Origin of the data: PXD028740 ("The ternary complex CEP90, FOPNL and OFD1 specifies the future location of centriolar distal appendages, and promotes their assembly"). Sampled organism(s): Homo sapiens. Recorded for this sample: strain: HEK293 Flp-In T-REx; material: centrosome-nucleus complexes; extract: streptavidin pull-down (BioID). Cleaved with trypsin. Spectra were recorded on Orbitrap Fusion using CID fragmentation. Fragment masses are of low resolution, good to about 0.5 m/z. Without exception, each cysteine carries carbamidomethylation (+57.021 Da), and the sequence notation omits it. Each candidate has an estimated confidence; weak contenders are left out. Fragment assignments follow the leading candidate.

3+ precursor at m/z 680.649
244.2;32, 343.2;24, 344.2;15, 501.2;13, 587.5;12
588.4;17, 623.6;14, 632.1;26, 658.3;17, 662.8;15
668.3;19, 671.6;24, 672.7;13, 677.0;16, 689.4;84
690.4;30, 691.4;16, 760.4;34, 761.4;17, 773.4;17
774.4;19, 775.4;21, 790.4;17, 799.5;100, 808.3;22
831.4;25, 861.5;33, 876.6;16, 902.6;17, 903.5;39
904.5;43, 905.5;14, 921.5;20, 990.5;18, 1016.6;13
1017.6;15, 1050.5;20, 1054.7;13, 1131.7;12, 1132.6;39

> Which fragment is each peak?
y2	244.2
y7	689.4
y8	760.4
y9	861.5
y10	990.5
b7	808.3
b8	921.5
b9	1050.5
b4-H2O	501.2
b8-H2O	903.5
y7 isotope	690.4

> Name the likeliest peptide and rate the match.
EELM(ox)SSDLEETAGSTSIPK
Posterior probability: 0.99
Other contenders: none close

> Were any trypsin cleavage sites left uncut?
Zero.

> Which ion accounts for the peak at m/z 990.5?
You are looking at y10 at m/z 990.5, which corresponds to the last 10 residues (ETAGSTSIPK), charge 1+.